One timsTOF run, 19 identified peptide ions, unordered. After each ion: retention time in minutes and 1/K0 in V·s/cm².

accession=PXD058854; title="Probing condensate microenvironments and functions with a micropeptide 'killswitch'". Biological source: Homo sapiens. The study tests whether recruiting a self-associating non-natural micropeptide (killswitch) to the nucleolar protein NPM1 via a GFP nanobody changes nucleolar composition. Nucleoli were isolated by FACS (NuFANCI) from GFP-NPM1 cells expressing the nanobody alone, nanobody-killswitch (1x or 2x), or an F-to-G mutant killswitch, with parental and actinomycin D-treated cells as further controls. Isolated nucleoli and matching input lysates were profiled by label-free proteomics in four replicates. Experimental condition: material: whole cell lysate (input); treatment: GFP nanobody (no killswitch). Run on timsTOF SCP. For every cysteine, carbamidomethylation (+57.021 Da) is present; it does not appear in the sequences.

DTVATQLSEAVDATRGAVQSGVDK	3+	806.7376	45.1	1.031
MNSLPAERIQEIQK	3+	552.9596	27.6	0.847
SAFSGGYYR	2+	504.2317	20.6	0.849
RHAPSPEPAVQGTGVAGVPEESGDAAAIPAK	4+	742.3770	28.6	1.050
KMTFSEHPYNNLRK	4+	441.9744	18.5	0.748
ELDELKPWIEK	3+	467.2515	38.1	0.827
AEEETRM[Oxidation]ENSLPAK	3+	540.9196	18.3	0.833
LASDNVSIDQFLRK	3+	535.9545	38.9	0.821
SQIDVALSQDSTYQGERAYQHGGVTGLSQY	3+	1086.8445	38.1	1.085
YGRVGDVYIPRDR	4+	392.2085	23.0	0.733
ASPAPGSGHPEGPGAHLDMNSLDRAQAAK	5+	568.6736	25.5	0.922
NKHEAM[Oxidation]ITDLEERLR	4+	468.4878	32.5	0.779
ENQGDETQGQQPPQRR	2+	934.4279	10.9	1.076
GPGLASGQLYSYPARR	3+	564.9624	28.1	0.838
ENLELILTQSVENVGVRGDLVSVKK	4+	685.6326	52.7	0.942
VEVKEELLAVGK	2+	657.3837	30.9	0.965
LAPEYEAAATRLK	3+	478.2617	26.0	0.786
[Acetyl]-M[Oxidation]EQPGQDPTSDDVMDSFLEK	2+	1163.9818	46.5	1.240
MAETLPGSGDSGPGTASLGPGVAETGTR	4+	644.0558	35.3	0.968